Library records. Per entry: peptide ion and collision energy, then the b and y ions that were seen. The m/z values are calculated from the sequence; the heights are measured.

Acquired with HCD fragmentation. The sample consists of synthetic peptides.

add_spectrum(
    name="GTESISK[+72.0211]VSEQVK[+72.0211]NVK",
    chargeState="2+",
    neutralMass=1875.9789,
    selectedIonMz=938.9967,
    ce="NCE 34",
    mzs=[147.113, 159.076, 246.181, 288.119, 360.224, 375.151, 488.235, 560.340, 575.267, 659.409, 787.467, 874.452, 916.510, 1003.542, 1102.610, 1302.726, 1389.758],
    intensities=[16, 13, 7, 7, 28, 17, 5, 50, 4, 18, 12, 6, 15, 100, 57, 22, 60],
    assignment=["y1", "b2", "y2", "b3", "y3", "b4", "b5", "y4", "b6", "y5", "y6", "b8", "y7", "y8", "y9", "y10", "y11"]
)

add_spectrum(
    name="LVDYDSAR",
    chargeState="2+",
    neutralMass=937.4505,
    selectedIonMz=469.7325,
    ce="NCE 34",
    mzs=[175.119, 213.160, 246.156, 306.143, 328.187, 333.188, 448.215, 611.278, 726.305, 825.374],
    intensities=[12, 10, 2, 1, 3, 31, 9, 36, 100, 20],
    assignment=["y1", "b2", "y2", "y5^2+", "b3", "y3", "y4", "y5", "y6", "y7"]
)

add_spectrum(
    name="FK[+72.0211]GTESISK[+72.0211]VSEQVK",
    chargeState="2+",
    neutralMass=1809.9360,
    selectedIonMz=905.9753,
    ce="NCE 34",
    mzs=[147.113, 246.181, 348.192, 374.240, 405.213, 503.282, 506.261, 545.311, 590.314, 635.304, 689.383, 835.420, 889.499, 976.531, 1089.615, 1176.647, 1305.690, 1406.737, 1463.759],
    intensities=[19, 11, 75, 18, 35, 16, 7, 40, 87, 6, 41, 4, 28, 87, 23, 53, 24, 14, 100],
    assignment=["y1", "y2", "b2", "y3", "b3", "y4", "b4", "y9^2+", "y5", "b5", "y6", "b7", "y7", "y8", "y9", "y10", "y11", "y12", "y13"]
)

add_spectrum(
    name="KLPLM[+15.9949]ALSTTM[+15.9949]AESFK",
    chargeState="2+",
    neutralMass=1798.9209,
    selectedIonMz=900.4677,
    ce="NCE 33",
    mzs=[147.113, 242.186, 294.181, 381.213, 779.878, 930.424, 1017.456, 1201.577, 1348.612],
    intensities=[100, 20, 32, 42, 50, 27, 74, 32, 32],
    assignment=["y1", "b2", "y2", "y3", "y14^2+", "y8", "y9", "y11", "y12"]
)

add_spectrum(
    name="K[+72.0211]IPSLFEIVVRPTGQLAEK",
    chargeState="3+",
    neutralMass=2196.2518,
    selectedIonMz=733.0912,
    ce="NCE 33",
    mzs=[147.113, 276.155, 314.207, 347.193, 460.277, 720.414, 758.445, 793.949, 843.457, 850.491, 894.007, 942.533, 999.558, 1098.627, 1197.695, 1198.708, 1310.779, 1439.822, 1586.890],
    intensities=[15, 6, 15, 6, 5, 8, 4, 15, 6, 14, 14, 100, 5, 12, 16, 6, 12, 9, 6],
    assignment=["y1", "y2", "b2", "y3", "y4", "y13^2+", "b6", "y14^2+", "y8", "y15^2+", "y16^2+", "y17^2+", "y9", "y10", "y11", "b10", "y12", "y13", "y14"]
)

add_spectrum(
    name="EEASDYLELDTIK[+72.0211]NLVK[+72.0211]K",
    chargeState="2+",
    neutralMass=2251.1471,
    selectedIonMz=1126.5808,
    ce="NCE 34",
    mzs=[147.113, 259.092, 330.130, 347.229, 446.297, 532.189, 559.381, 673.424, 695.252, 808.336, 873.540, 937.379, 986.624, 1087.672, 1202.699, 1315.783, 1444.826, 1557.910, 1720.973],
    intensities=[19, 48, 18, 100, 37, 8, 29, 57, 9, 9, 56, 7, 19, 33, 52, 36, 40, 22, 10],
    assignment=["y1", "b2", "b3", "y2", "y3", "b5", "y4", "y5", "b6", "b7", "y6", "b8", "y7", "y8", "y9", "y10", "y11", "y12", "y13"]
)

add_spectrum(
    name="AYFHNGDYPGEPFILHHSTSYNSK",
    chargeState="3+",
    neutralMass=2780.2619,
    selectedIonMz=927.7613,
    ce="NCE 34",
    mzs=[147.113, 234.145, 235.108, 256.129, 348.188, 598.283, 633.278, 690.299, 699.331, 765.889, 786.363, 805.326, 923.422, 968.390, 1060.481, 1173.565, 1251.506, 1530.770],
    intensities=[93, 44, 42, 17, 36, 38, 20, 17, 17, 41, 62, 60, 100, 61, 73, 48, 44, 41],
    assignment=["y1", "y2", "b2", "y4^2+", "y3", "y5", "b5", "b6", "y6", "y13^2+", "y7", "b7", "y8", "b8", "y9", "y10", "b11", "y13"]
)

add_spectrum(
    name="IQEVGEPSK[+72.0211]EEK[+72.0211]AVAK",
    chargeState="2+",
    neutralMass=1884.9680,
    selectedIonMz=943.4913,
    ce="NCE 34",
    mzs=[147.113, 218.150, 242.150, 317.218, 371.193, 388.255, 470.261, 588.372, 615.832, 717.414, 846.457, 1046.573, 1133.605, 1230.658, 1359.700, 1416.722, 1515.790, 1644.833],
    intensities=[18, 12, 64, 5, 64, 14, 6, 13, 25, 13, 10, 5, 8, 100, 7, 41, 14, 13],
    assignment=["y1", "y2", "b2", "y3", "b3", "y4", "b4", "y5", "y10^2+", "y6", "y7", "y8", "y9", "y10", "y11", "y12", "y13", "y14"]
)

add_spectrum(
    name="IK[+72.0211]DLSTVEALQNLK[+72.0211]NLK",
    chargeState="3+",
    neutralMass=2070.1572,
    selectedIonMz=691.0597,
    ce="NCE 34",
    mzs=[147.113, 260.197, 314.207, 374.240, 401.245, 415.237, 429.234, 465.274, 479.758, 542.318, 557.335, 574.356, 629.350, 687.440, 730.398, 765.430, 801.483, 829.467, 929.541, 958.509, 1029.546, 1042.625, 1113.663, 1242.705],
    intensities=[33, 21, 29, 51, 6, 19, 51, 5, 24, 36, 13, 63, 15, 41, 43, 5, 100, 21, 84, 10, 12, 35, 31, 17],
    assignment=["y1", "y2", "b2", "y3", "y6^2+", "b7^2+", "b3", "y7^2+", "b8^2+", "b4", "y9^2+", "y4", "b5", "y5", "b6", "y13^2+", "y6", "b7", "y7", "b8", "b9", "y8", "y9", "y10"]
)